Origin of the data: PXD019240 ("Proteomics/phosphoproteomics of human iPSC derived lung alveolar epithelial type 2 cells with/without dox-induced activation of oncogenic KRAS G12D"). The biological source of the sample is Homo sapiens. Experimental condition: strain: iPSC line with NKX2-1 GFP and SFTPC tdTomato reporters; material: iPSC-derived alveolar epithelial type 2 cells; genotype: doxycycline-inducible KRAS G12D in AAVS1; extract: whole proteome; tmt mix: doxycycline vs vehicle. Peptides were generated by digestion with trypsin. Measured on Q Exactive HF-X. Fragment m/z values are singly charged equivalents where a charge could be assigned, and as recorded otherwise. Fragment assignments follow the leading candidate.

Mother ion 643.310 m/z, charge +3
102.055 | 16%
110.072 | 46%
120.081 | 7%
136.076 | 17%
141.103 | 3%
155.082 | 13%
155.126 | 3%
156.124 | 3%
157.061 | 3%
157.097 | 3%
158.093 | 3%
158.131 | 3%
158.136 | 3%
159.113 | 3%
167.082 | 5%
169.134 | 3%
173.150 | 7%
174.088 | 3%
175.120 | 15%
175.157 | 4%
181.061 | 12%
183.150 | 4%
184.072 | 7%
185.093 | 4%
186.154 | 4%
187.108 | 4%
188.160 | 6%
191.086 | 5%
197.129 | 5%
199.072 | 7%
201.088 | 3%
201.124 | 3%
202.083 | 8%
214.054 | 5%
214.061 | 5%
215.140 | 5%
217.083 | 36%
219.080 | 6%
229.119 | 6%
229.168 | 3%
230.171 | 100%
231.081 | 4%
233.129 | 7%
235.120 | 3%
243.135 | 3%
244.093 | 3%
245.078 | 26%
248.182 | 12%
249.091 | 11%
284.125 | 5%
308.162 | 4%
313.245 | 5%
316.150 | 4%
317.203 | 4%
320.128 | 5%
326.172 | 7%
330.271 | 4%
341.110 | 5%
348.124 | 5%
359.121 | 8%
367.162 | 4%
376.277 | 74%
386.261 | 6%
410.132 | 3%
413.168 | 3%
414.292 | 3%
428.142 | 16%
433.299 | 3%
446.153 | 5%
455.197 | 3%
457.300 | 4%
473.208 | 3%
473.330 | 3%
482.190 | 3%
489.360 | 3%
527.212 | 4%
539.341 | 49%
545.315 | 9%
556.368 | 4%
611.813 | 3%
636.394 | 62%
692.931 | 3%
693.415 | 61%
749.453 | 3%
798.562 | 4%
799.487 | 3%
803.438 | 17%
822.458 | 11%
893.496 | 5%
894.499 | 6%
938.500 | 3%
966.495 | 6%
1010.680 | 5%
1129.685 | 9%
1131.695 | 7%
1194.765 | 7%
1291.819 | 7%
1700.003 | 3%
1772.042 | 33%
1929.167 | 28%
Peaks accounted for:
102.06,imm(E)
136.08,imm(Y)
217.08,a2
230.17,intact tag
245.08,b2
284.13,internal EGP
316.15,internal SVE
320.13,internal TM[Oxidation]A
341.11,b3-H2O
348.12,internal M[Oxidation]AE
359.12,b3
376.28,y1
428.14,b4-H2O
446.15,b4
527.21,b5-H2O
539.34,y2
636.39,y3
693.42,y4
822.46,y5
893.50,y6
Best hit: DENSVELTM[Oxidation]AEGPYK[TMT6plex]
ID confidence: 0.99
Lower-ranked matches: none
Modifications: oxidation on M9 and a TMT 6/10/11-plex tag on K15 | Elemental formula: C79[13C]4H131N18[15N]O31S | Calculated monoisotopic mass: 1926.9084 Da | Matched intensity: 51% | Cleavages seen: 9 of 14 | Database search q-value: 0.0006 | Taxon: Homo sapiens | Observed mass: 1926.908 Da | Stretches of unproven order: D1-E2, V5-M9